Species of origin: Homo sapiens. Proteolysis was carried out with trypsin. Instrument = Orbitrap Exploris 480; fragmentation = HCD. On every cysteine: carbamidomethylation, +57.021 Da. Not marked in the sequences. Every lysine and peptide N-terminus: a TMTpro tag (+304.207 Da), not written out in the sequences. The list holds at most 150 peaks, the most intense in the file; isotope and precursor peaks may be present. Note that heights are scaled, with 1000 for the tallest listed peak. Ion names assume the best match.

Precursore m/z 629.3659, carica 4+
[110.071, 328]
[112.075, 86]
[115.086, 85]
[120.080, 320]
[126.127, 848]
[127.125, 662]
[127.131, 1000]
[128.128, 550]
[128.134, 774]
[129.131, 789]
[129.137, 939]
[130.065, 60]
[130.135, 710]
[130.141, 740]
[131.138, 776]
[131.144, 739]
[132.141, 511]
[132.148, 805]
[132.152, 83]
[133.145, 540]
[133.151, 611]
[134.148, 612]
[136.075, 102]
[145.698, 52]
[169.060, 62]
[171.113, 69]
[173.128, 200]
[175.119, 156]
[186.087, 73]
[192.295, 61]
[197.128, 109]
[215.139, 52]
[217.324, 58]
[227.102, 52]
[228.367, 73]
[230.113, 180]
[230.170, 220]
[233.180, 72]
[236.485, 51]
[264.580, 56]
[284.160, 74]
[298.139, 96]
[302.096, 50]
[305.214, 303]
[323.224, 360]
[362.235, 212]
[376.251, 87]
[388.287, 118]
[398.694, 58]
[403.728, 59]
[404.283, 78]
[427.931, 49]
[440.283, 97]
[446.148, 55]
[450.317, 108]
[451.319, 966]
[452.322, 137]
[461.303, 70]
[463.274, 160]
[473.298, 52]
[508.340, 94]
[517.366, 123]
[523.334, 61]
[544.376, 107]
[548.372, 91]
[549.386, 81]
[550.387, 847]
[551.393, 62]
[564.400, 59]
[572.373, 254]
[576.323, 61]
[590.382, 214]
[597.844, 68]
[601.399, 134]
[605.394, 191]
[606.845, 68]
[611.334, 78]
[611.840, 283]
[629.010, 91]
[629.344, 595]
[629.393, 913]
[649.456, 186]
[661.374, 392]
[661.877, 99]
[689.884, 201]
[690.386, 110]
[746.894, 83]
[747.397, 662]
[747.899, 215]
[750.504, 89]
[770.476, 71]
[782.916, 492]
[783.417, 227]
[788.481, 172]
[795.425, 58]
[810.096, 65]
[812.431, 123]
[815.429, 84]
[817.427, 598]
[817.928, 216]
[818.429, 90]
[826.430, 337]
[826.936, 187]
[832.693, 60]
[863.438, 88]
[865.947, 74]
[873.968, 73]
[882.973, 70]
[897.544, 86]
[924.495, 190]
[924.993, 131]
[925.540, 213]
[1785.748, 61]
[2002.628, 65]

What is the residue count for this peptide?
Number of residues: 19.

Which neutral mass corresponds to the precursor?
The value is 2513.434 Da, the product of (m/z − 1.00728) and 4.

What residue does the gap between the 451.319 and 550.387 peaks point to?
Spacing 99.068 -> valine (V), residue mass 99.068.

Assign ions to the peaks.
ion	m/z
y1 +K	451.319
y2 +V	550.387
y3 +V	649.456
y4 +T	750.504
b1 +V	404.283
b3 +SV	590.382
b5 +PT	788.481
b6 +H	925.540
b6²⁺	463.274
b8²⁺ +PE	576.323
b9²⁺ +A	611.840
b10²⁺ +V	661.374
b11²⁺ +G	689.884
b12²⁺ +D	747.397
b13²⁺ +A	782.916
b14²⁺ +S	826.430
b15²⁺ +L	882.973
b3-H2O	572.373
b5-H2O	770.476
b14-H2O²⁺	817.427
b15-H2O²⁺	873.968
b16-H2O²⁺	924.495
a6	897.544
AV internal	171.113
VP internal	197.128
LT internal	215.139
PE internal	227.102
SVP internal	284.160
PEA internal	298.139
imm(H)	110.071
cleaved tag	305.214
tag reporter	126.127
tag reporter	127.125
tag reporter	127.131
tag reporter	128.128
tag reporter	128.134
tag reporter	129.131
tag reporter	129.137
tag reporter	130.135
tag reporter	130.141
tag reporter	131.138
tag reporter	131.144
tag reporter	132.141
tag reporter	132.148
tag reporter	132.152
tag reporter	133.145
tag reporter	133.151
tag reporter	134.148
y1 isotope	452.322
y2 isotope	551.393
b10²⁺ isotope	661.877
b11²⁺ isotope	690.386
b12²⁺ isotope	747.899
b13²⁺ isotope	783.417
b14-H2O²⁺ isotope	817.928
b14-H2O²⁺ 2nd isotope	818.429
b14²⁺ isotope	826.936
b16-H2O²⁺ isotope	924.993

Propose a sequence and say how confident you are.
VSVPTHPEAVGDASLTVVK
Confidence in the match: 0.99
Other candidates: none found

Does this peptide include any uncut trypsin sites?
There are none.

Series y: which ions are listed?
y1, y2, y3 and y4.